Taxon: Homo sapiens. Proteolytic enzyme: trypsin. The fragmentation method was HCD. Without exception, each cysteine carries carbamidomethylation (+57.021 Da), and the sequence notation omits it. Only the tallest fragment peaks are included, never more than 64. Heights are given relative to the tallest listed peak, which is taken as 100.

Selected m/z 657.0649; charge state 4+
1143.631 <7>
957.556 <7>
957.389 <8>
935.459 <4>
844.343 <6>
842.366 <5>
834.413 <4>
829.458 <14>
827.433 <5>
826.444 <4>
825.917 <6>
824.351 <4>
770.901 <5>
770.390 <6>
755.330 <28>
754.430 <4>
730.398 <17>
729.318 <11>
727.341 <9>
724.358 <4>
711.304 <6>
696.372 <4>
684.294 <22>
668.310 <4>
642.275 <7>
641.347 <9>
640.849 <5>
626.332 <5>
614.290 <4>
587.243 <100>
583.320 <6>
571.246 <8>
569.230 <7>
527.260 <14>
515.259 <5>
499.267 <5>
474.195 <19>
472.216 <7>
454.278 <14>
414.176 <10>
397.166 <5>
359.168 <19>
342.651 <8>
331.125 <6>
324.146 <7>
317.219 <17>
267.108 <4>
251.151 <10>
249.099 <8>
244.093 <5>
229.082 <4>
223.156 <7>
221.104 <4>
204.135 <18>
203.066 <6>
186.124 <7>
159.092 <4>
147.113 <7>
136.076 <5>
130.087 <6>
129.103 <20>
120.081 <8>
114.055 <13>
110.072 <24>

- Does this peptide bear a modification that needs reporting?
  Yes. On the peptide: acetylation on the N-terminus.

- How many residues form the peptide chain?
  22 residues long.

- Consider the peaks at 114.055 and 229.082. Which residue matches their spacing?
  The step is 115.027; aspartate (D) has residue mass 115.027 and matches it.

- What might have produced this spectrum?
  [Acetyl]-ADSRDPASDQMQHWKEQRAAQK
Confidence: fairly high

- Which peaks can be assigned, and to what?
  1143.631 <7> n/a
957.556 <7> n/a
957.389 <8> b9
935.459 <4> n/a
844.343 <6> n/a
842.366 <5> b8
834.413 <4> n/a
829.458 <14> n/a
827.433 <5> n/a
826.444 <4> n/a
825.917 <6> y13-H2O++
824.351 <4> b8-H2O
770.901 <5> y12++
770.390 <6> n/a
755.330 <28> b7
754.430 <4> n/a
730.398 <17> n/a
729.318 <11> n/a
727.341 <9> a7
724.358 <4> n/a
711.304 <6> n/a
696.372 <4> y11-H2O++
684.294 <22> b6
668.310 <4> n/a
642.275 <7> b16+++
641.347 <9> y10++
640.849 <5> n/a
626.332 <5> n/a
614.290 <4> n/a
587.243 <100> b5
583.320 <6> n/a
571.246 <8> n/a
569.230 <7> b5-H2O
527.260 <14> n/a
515.259 <5> n/a
499.267 <5> n/a
474.195 <19> internal-DSRD
472.216 <7> b4
454.278 <14> n/a
414.176 <10> n/a
397.166 <5> internal-MQH
359.168 <19> internal-DSR
342.651 <8> b6++
331.125 <6> internal-SDQ
324.146 <7> internal-HW
317.219 <17> n/a
267.108 <4> n/a
251.151 <10> n/a
249.099 <8> n/a
244.093 <5> internal-DQ
229.082 <4> b2
223.156 <7> n/a
221.104 <4> n/a
204.135 <18> n/a
203.066 <6> internal-DS
186.124 <7> n/a
159.092 <4> W immonium
147.113 <7> y1
136.076 <5> n/a
130.087 <6> y1-NH3
129.103 <20> y1-H2O
120.081 <8> n/a
114.055 <13> b1
110.072 <24> H immonium

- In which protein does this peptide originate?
  Catalase (CAT, P04040), residues 2 to 23.